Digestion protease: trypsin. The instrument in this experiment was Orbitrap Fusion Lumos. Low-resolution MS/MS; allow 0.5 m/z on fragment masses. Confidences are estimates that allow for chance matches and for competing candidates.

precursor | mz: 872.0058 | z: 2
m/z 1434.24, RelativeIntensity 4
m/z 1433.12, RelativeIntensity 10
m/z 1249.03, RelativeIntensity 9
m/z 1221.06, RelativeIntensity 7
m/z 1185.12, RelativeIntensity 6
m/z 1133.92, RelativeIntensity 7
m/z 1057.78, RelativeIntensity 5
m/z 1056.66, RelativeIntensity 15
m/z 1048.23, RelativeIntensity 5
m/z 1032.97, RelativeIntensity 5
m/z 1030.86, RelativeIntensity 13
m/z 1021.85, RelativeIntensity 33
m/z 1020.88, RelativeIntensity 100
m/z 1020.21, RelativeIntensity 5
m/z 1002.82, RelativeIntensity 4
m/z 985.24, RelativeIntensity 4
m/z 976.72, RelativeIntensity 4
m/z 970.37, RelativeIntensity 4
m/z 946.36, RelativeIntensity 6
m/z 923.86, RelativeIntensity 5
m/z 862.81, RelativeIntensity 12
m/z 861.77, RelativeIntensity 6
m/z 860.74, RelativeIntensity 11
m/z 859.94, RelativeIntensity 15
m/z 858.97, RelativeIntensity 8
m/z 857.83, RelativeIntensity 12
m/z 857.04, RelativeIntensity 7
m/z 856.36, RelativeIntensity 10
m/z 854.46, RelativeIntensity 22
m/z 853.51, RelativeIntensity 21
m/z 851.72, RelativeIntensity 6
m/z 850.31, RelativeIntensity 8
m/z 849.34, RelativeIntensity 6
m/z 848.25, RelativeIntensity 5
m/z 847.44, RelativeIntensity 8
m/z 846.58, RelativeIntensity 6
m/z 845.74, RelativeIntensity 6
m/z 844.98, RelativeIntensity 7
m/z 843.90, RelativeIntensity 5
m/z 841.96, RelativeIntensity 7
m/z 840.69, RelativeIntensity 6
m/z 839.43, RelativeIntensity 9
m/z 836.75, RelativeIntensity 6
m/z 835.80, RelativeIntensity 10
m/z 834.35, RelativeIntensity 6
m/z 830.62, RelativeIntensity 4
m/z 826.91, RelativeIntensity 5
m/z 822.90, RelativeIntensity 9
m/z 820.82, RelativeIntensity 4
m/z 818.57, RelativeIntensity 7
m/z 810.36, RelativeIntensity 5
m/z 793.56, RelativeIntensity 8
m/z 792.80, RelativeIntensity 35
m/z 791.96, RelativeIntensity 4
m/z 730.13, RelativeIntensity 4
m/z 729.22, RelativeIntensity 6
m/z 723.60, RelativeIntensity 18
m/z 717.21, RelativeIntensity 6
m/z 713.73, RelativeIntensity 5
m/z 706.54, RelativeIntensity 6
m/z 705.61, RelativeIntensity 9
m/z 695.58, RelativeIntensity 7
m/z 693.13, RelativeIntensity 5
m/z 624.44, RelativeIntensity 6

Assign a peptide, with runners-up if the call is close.
1) VPNPDSLPPLPSAVLVK [99%]

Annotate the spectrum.
705.61 -> b7-18 | 713.73 -> y7 | 723.60 -> b7 | 820.82 -> b8 | 822.90 -> y16^2+ | 923.86 -> y9 | 1020.88 -> y10 | 1021.85 -> y10 isotope | 1030.86 -> b10 | 1133.92 -> y11 | 1221.06 -> y12 | 1433.12 -> y14 | 1434.24 -> y14 isotope

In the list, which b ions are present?
b7, b8 and b10.

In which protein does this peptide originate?
BRO1 domain-containing protein (SELMODRAFT_151925, D8S233), residues 331 to 347; the same sequence is also encoded elsewhere (other genes: 1).

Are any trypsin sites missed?
No, none.